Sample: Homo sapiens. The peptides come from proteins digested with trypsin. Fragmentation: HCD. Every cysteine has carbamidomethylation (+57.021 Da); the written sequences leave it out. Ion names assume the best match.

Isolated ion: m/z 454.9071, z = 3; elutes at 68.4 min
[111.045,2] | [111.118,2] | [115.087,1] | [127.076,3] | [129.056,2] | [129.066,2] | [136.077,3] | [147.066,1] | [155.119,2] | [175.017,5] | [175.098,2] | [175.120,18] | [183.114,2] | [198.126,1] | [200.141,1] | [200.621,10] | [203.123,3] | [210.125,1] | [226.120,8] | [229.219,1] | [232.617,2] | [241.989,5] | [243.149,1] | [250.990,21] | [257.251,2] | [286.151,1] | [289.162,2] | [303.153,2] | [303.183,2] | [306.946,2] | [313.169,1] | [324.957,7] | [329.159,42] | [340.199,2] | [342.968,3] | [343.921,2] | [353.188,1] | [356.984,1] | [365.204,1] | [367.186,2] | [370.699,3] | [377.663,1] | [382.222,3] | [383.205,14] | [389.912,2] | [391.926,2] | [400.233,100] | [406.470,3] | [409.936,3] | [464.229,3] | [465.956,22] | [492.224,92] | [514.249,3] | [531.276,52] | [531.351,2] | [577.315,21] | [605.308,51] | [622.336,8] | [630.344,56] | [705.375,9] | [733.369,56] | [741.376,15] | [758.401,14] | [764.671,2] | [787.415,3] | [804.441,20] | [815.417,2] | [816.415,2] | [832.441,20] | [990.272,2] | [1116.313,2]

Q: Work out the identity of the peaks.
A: [(175.120, "y1"), (303.183, "y2"), (400.233, "y3"), (200.621, "y3(2+)"), (531.276, "y4"), (630.344, "y5"), (758.401, "y6"), (329.159, "b3"), (492.224, "b4"), (605.308, "b5"), (303.153, "b5(2+)"), (733.369, "b6"), (367.186, "b6(2+)"), (832.441, "b7"), (286.151, "y2-NH3"), (382.222, "y3-H2O"), (383.205, "y3-NH3"), (514.249, "y4-NH3"), (741.376, "y6-NH3"), (815.417, "b7-NH3"), (464.229, "a4"), (577.315, "a5"), (705.375, "a6"), (804.441, "a7"), (198.126, "int(PQ-CO)"), (226.120, "int(PQ)"), (136.077, "immonium Y")]

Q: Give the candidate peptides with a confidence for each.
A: RGDYLQVMPQR
P(correct): 99%
Next best: -

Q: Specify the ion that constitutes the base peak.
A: m/z 400.233 is identified as y3, representing the last 3 residues (PQR), charge 1+.

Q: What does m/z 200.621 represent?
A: Ion: y3(2+). m/z: 200.621. Corresponds to the last 3 residues (PQR), charge 2+.

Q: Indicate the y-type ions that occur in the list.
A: y1, y2, y3, y4, y5 and y6.

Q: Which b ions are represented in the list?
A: b3, b4, b5, b6 and b7.